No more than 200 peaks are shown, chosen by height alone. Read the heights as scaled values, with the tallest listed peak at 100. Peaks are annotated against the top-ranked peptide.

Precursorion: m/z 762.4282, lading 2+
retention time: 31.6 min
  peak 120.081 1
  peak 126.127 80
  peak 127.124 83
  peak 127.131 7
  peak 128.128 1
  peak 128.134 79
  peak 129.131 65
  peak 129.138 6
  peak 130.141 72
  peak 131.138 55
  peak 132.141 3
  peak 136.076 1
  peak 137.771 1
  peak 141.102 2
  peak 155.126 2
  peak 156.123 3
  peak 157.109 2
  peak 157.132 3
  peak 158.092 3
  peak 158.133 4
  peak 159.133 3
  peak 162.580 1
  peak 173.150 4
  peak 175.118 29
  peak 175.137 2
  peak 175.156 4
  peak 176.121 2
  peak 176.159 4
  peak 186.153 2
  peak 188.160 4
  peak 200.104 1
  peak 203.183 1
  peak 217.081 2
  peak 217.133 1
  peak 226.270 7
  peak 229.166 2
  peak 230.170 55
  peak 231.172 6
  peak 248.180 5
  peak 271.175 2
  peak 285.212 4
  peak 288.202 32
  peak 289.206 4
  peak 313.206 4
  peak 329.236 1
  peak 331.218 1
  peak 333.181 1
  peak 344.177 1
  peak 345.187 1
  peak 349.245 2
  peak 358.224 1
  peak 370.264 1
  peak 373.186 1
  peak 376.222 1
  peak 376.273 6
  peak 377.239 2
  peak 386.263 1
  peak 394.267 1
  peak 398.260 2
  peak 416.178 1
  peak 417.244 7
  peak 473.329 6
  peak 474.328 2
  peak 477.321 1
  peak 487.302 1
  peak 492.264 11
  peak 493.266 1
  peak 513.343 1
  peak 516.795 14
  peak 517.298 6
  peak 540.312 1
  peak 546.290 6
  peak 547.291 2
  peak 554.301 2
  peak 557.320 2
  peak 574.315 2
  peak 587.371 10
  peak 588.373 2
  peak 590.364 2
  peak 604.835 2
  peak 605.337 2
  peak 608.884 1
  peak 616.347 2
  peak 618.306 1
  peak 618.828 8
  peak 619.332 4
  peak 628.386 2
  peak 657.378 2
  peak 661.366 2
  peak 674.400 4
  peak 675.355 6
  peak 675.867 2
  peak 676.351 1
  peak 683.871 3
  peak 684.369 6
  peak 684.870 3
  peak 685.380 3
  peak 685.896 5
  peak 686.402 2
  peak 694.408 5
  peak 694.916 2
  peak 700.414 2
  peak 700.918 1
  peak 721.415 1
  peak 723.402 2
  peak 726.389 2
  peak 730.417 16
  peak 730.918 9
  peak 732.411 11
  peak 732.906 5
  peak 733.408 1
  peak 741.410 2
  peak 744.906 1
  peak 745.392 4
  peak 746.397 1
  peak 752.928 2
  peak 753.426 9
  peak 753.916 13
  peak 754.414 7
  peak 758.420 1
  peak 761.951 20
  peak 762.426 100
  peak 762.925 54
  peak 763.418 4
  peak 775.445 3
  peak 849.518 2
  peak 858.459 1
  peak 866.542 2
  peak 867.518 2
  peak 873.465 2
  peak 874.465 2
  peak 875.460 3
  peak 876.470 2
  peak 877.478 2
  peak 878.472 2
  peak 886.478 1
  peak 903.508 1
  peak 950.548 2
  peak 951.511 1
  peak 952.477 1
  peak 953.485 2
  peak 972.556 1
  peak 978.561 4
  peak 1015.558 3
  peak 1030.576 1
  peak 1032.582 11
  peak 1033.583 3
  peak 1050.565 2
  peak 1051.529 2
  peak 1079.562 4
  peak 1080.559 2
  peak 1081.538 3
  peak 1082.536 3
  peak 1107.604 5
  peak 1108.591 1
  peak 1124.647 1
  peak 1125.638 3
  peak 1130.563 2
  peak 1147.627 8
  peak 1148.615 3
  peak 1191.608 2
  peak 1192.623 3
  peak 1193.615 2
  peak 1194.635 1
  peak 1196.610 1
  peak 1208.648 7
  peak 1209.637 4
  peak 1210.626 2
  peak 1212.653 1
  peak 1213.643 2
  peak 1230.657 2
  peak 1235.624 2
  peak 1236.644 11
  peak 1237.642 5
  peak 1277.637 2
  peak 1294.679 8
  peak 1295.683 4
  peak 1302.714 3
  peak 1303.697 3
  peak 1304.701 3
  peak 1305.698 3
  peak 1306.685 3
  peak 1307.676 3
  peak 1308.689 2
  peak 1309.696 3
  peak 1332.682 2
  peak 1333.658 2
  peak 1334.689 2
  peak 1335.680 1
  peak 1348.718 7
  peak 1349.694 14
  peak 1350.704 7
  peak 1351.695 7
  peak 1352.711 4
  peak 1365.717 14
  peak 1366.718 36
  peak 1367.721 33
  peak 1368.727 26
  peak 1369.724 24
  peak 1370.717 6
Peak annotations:
120.081,immonium F
126.127,reporter ion
127.124,reporter ion
127.131,reporter ion
128.128,reporter ion
128.134,reporter ion
129.131,reporter ion
129.138,reporter ion
130.141,reporter ion
131.138,reporter ion
132.141,reporter ion isotope
157.109,y1-H2O
158.092,y1-NH3
175.118,y1
176.121,y1 isotope
230.170,whole tag
231.172,whole tag isotope
271.175,y2-NH3
288.202,y2
289.206,y2 isotope
349.245,a1
377.239,b1
417.244,y3
492.264,b2
493.266,b2 isotope
516.795,y6++
517.298,y6++ isotope
546.290,y4
547.291,y4 isotope
554.301,b5++
574.315,y7++
616.347,int. K(tmt)EE
618.828,b6++
619.332,b6++ isotope
745.392,int. K(tmt)EEE
746.397,int. K(tmt)EEE isotope
753.426,parent-H2O++
753.916,parent-NH3++
754.414,parent-NH3++ isotope
762.426,parent++
762.925,parent++ isotope
849.518,b3
978.561,b4
1015.558,y6-NH3
1032.582,y6
1033.583,y6 isotope
1107.604,b5
1147.627,y7
1208.648,a6
1236.644,b6
1237.642,b6 isotope
Interpretation: (tmt)-FDK(tmt)EEEIR
Certainty: 99%
Other candidates: none found
PTMs: a TMT 6/10/11-plex tag on the N-terminus and a TMT 6/10/11-plex tag on K3
Monoisotopic mass: 1522.8397 Da
Intensity explained: 62%
Cleavages seen: 7 of 7
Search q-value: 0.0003
Protein match: Stalled ribosome sensor GCN1 (GCN1, Q92616)
Location: 1135-1142
Taxon: Homo sapiens
Measured neutral mass: 1522.842 Da

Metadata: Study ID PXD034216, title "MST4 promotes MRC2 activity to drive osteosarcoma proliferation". This sample is of Homo sapiens origin. Sample details: strain: SaOS-2; material: osteosarcoma cells; tmt mix: MST4 overexpression and empty vector control, three replicates each. The sample was digested using trypsin. Instrument used: Orbitrap Fusion. Fragmentation used: HCD.